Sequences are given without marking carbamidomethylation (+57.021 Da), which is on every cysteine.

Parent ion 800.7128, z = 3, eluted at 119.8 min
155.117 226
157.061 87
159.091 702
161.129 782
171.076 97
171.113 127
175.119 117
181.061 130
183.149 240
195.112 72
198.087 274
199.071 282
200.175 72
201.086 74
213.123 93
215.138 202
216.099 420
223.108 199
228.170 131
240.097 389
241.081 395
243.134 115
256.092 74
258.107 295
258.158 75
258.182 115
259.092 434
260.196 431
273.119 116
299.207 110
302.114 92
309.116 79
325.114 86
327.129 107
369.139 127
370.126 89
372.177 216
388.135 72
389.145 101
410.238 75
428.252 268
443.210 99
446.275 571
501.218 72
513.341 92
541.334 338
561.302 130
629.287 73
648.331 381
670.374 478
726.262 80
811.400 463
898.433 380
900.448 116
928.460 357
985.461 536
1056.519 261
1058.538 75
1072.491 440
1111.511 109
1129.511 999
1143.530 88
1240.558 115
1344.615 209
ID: no reliable match

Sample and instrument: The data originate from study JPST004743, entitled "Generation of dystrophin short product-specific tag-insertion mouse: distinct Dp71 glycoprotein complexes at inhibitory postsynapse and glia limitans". Species of origin: Mus musculus. Cleaved with trypsin. Instrument used: Q Exactive. Fragmentation used: HCD.